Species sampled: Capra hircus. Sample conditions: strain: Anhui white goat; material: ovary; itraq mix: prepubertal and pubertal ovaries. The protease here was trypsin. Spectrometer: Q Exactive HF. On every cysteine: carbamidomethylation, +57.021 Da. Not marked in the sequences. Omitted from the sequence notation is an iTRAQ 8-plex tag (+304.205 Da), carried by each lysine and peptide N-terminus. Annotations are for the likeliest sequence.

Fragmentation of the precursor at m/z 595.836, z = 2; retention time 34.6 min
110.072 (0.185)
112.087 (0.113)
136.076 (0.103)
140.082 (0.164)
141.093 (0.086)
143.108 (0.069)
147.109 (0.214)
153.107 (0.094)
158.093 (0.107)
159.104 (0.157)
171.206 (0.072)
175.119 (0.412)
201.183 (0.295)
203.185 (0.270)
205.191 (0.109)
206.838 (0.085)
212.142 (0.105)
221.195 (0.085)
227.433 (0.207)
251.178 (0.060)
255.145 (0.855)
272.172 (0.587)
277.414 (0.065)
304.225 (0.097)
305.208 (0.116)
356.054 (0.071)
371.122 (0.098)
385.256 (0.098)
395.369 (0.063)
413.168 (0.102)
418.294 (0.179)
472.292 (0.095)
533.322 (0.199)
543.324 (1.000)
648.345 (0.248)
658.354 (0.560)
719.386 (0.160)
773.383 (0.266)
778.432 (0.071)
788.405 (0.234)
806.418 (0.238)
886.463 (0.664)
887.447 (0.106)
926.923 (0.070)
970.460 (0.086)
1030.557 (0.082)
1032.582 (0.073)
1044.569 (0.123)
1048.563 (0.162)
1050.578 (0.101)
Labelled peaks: y1 +R 175.12; y2 +P 272.17; y3 +I 385.26; y4 +S 472.29; y5 +A 543.32; y6 +D 658.35; y7 +D 773.38; b1 +L 418.29; b2 +D 533.32; b3 +D 648.35; b4 +A 719.39; b5 +S 806.42; y1-NH3 158.09; y2-NH3 255.15; b5-H2O 788.41; imm. R-NH3 112.09
Proposed peptide: LDDASIPR (99%)
Mods: only the fixed ones
Share of listed intensity explained: 54%
Bonds covered: 7 of 7
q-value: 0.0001
Order not shown by the fragments: none